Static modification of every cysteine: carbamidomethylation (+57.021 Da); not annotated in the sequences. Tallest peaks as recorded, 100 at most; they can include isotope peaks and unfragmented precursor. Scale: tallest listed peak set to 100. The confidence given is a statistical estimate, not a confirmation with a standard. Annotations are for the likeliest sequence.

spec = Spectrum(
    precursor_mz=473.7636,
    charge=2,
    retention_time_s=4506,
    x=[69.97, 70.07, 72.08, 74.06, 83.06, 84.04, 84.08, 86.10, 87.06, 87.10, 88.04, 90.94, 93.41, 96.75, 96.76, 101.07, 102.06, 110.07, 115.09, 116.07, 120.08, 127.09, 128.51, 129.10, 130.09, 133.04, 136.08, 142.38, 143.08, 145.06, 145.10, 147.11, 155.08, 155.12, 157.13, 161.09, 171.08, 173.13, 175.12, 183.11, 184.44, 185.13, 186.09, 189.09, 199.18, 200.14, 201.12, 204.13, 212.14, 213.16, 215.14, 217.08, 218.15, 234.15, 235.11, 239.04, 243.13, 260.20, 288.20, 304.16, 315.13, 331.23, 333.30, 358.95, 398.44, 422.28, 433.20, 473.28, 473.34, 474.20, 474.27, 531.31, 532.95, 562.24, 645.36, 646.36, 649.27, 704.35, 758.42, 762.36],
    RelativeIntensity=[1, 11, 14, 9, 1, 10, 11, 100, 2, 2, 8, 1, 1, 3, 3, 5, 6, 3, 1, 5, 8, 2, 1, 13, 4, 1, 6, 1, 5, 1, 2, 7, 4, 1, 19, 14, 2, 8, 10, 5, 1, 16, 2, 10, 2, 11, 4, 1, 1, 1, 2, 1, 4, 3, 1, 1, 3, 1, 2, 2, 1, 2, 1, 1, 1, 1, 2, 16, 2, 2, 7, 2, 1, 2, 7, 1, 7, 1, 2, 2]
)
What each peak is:
- y1, 147.11
- y2, 218.15
- y3, 331.23
- y5, 531.31
- y6, 645.36
- b2, 189.09
- y1-H2O, 129.10
- y1-NH3, 130.09
- y2-H2O, 200.14
- y2-NH3, 201.12
- b2-H2O, 171.08
- a1, 74.06
- a2, 161.09
- int NAE, 315.13
- imm. E-H2O, 84.04
- imm. K-NH3, 84.08
- imm. L/I, 86.10
- imm. N, 87.06
- imm. E, 102.06
- imm. L/I 13C, 87.10
- y6 13C, 646.36
Candidate: TSINAEIAK
Match probability: 99%
Modified residues: none
Explained intensity: 50%
Bonds covered: 6 of 8
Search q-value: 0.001
Measured neutral mass: 945.513 Da
Residues the ladder does not order: T1-S2, A5-E6
Likely co-fragmented peptide: LALSEEER (2+, m/z 473.75): y1 175.12, b2 185.13, y2 304.16, y3 433.20, y4 562.24, y5 649.27, y6 762.36

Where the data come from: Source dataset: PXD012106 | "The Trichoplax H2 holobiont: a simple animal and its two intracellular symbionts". The origin of the sample is Trichoplax sp. H2. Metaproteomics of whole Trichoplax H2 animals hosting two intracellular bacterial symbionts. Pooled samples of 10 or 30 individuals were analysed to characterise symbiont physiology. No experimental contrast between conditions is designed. Recorded for this sample: material: whole animals. Protein cleavage by trypsin. How were the spectra acquired? On Q Exactive, using HCD.